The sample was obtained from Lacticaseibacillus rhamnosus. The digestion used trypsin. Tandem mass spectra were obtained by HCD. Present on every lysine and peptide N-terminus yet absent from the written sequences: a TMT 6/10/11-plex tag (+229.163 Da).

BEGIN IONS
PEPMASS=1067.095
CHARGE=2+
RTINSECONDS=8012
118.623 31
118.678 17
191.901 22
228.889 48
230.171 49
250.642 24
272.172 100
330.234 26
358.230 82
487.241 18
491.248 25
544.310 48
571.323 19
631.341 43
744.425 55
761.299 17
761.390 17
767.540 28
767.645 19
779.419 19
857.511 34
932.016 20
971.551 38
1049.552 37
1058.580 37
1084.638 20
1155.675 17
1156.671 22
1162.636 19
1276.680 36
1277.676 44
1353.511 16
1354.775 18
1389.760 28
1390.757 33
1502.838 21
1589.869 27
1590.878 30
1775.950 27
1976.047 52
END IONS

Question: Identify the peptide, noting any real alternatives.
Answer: QWSLLNLAAQHALGEPR (confidence 99%)

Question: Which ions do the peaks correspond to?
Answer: 272.172 is y2, 571.323 is y5, 779.419 is y7, 1049.552 is y10, 1162.636 is y11, 1276.680 is y12, 1389.760 is y13, 1502.838 is y14, 1589.869 is y15, 1775.950 is y16, 358.230 is b1, 544.310 is b2, 631.341 is b3, 744.425 is b4, 857.511 is b5, 971.551 is b6, 1084.638 is b7, 1155.675 is b8, 1354.775 is b10, 330.234 is a1, 1058.580 is prec-NH3++, 230.171 is cleaved tag, 1156.671 is b8 13C, 1277.676 is y12 13C, 1390.757 is y13 13C, 1590.878 is y15 13C